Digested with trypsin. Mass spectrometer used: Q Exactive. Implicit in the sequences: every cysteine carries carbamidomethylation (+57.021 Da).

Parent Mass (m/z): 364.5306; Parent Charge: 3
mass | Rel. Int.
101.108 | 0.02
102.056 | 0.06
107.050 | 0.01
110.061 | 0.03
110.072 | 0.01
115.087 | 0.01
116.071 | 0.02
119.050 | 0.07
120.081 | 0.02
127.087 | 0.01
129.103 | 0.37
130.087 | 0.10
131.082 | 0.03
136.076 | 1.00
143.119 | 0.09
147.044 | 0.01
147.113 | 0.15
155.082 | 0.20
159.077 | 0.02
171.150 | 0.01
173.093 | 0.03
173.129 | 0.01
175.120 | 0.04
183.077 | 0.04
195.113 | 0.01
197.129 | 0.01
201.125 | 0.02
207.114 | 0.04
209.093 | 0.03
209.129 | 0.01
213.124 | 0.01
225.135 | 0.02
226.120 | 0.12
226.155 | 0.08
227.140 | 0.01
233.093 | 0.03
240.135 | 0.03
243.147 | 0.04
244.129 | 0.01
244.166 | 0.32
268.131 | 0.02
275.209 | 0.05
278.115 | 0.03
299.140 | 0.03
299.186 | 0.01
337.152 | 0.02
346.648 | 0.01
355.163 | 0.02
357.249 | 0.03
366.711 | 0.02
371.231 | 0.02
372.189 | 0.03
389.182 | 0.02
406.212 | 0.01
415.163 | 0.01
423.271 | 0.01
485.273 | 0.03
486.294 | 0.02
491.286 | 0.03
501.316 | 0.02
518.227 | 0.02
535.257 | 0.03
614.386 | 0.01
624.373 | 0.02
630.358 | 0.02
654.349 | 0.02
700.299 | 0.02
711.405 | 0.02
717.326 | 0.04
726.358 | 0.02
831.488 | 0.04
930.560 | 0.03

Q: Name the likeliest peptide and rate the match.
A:
1. EAYNKEIPK (confidence 99%)

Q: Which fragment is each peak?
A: y1 (147.113); y2 (244.166); y3 (357.249); y4 (486.294); y5 (614.386); y1-H2O (129.103); y1-NH3 (130.087); y2-H2O (226.155); y2-NH3 (227.140); y5-NH3 2+ (299.186); y6-NH3 (711.405); b2-H2O (183.077); b6-H2O (717.326); a1 (102.056); a2 (173.093); internal NK (243.147); internal YN (278.115); internal KEI (371.231); internal NKE (372.189); internal YNK (406.212); internal NKEI (485.273); K immonium (101.108); Y immonium (136.076)

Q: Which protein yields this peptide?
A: Protein HflK (hflK, A0AAE6ITY0, Treponema phagedenis), residues 281 to 289 (shared; other genes: 2).

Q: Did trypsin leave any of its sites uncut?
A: 1 skipped, after K5.

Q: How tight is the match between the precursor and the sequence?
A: Calculated m/z: 364.5292; error: +3.7 ppm.

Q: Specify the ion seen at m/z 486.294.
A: For m/z 486.294, the assignment is y4: the last 4 residues (EIPK), charge 1+.